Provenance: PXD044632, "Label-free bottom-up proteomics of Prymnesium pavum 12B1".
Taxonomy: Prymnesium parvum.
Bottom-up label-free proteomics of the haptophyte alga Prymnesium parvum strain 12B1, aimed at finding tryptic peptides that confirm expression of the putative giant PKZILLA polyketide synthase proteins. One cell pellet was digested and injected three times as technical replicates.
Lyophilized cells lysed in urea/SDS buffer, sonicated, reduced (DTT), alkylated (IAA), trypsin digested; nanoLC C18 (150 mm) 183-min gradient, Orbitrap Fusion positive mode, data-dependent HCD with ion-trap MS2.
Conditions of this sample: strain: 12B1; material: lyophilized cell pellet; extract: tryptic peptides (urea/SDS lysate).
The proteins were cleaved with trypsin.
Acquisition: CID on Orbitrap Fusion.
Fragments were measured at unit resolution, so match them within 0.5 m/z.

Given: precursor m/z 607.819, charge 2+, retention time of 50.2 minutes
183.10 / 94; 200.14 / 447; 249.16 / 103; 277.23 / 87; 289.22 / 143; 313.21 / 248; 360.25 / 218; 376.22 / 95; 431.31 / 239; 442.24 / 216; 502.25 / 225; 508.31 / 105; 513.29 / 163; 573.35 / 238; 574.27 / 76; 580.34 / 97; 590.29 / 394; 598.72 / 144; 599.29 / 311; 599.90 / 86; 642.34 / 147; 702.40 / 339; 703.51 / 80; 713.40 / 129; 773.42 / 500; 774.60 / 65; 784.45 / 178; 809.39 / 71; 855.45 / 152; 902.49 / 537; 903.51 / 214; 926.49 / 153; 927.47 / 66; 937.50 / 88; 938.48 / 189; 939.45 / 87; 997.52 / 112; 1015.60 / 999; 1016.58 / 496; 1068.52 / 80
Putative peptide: AQLEAEAAAAAAK
Probability correct: 99%
Could also be: none in contention
Mods: none
Elemental formula: C51H87N15O19
Monoisotopic mass: 1213.6303 Da
Backbone bonds with an ion: 11 of 12
Annotation: y11 = 1015.60, y10 = 902.49, y9 = 773.42, y11 13C = 1016.58, b2 = 200.14, y8 = 702.40, b3 = 313.21, y5 = 431.31, y7 = 573.35, y6 = 502.25, y4 = 360.25, b4 = 442.24, y10 13C = 903.51, b8 = 784.45, b5 = 513.29, b10 = 926.49, b9 = 855.45, b6 = 642.34, p-H2O++ = 598.72, y3 = 289.22, b7 = 713.40, b11 = 997.52, y11++ = 508.31, b2-NH3 = 183.10, b12 = 1068.52, y8 13C = 703.51, y7 13C = 574.27, b10 13C = 927.47, y9 13C = 774.60